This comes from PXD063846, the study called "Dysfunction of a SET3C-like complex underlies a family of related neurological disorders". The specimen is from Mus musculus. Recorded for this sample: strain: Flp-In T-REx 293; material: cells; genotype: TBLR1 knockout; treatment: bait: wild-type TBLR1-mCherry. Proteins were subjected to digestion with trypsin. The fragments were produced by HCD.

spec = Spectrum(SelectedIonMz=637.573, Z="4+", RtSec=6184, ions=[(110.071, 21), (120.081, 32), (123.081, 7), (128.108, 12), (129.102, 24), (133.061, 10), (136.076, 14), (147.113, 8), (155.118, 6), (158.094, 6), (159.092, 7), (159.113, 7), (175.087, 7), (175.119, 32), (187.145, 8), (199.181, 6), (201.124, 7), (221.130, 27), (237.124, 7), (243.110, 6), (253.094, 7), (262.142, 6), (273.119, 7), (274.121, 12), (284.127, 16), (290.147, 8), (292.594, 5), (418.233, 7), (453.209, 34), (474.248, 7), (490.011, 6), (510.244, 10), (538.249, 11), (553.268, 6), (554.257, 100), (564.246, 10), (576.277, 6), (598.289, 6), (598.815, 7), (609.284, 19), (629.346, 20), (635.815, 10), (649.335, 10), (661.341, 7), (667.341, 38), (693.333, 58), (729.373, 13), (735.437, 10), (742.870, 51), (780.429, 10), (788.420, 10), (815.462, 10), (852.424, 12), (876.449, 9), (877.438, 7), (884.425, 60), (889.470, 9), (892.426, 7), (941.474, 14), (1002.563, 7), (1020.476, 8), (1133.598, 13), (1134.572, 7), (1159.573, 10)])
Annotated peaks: 554.257 [y4], 884.425 [b16²⁺], 693.333 [b12²⁺], 742.870 [b13²⁺], 667.341 [y5], 453.209 [y3], 175.119 [y1], 110.071 [Imm-H], 609.284 [b5], 136.076 [Imm-Y], 1133.598 [b10], 538.249 [b4], 635.815 [b11²⁺], 649.335 [y5-H2O], 780.429 [y6], 290.147 [y2], 1020.476 [b9], 273.119 [y2-NH3], 253.094 [HD internal], 892.426 [b8], 474.248 [b4-CH4SO], 877.438 [y7-H2O], 158.094 [y1-NH3]
Best candidate: (+26)-M(ox)LNHAPSVQIHDVPADLLTYDR (more likely than not)
Observed mass: 2546.263 Da